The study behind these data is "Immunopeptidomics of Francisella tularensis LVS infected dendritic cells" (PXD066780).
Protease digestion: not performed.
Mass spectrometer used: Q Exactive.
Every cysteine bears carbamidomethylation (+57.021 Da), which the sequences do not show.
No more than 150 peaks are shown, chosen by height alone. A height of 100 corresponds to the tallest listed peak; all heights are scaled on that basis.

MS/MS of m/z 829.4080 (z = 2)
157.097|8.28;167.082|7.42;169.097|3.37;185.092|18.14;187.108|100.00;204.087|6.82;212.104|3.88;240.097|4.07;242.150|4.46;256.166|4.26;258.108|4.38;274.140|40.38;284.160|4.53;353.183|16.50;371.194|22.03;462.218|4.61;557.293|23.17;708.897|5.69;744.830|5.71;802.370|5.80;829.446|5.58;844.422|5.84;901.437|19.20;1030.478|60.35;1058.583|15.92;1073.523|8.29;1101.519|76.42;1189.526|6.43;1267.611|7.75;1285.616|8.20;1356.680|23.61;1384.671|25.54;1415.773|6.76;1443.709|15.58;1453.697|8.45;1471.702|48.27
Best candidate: ADGREVSSVEAPSVSPA
ID confidence: 90%
Mods: none
Monoisotopic mass: 1656.7955 Da
Precursor error: +3.6 ppm
Share of listed intensity explained: 82%
Bond coverage: 6 of 16
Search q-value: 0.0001
Measured neutral mass: 1656.801 Da
Marked peaks:
mz,ion
187.11,y2
1101.52,b11
1030.48,b10
1471.70,b15
274.14,y3
1384.67,b14
1356.68,a14
557.29,y6
371.19,internal PSVS
901.44,b9
185.09,internal PS
1443.71,a15
1453.70,b15-H2O
1073.52,a11
157.10,internal PS-CO
167.08,internal PS-H2O
802.37,b8
284.16,internal PSV
169.10,y2-H2O